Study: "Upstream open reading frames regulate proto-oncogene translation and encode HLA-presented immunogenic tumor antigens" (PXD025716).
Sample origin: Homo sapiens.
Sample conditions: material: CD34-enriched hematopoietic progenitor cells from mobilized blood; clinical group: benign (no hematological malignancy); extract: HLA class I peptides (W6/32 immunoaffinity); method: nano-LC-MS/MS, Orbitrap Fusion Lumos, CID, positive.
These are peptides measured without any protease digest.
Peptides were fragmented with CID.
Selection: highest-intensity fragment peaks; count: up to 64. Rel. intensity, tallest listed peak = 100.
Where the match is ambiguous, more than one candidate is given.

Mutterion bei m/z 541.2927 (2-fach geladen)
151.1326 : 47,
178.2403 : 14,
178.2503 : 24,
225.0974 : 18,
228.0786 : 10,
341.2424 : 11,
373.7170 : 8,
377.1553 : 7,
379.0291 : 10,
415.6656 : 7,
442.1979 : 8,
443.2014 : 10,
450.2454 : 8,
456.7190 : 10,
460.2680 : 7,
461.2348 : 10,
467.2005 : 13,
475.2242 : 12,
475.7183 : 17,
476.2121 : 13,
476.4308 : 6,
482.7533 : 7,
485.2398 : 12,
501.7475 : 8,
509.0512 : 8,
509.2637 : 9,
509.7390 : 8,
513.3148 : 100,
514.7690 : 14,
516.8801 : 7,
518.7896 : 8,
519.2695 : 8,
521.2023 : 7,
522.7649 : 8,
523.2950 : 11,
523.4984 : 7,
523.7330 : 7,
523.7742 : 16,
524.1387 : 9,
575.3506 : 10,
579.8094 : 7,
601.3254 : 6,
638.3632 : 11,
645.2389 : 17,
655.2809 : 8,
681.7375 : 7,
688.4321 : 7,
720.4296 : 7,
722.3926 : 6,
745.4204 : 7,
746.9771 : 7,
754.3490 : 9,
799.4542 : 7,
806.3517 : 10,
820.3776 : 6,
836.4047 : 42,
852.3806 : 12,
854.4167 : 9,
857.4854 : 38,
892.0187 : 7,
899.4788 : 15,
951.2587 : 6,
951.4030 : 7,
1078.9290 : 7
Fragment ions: 225.10 (b2+) | 482.75 (b8++) | 720.43 (y6+) | 836.40 (b7+) | 857.49 (y7+)
Assignment: SHHDFLVKV (good, 90%)
Modifications: none; Chemical formula: C50H76N14O13; Monoisotopic mass: 1080.5716 Da; Precursor mass error: -0.7 ppm; Share of listed intensity explained: 14%; Backbone bonds with an ion: 4 of 8; Source protein: Armadillo repeat-containing X-linked protein 3 (ARMCX3, Q9UH62); Protein positions: 352-360; Taxon: Homo sapiens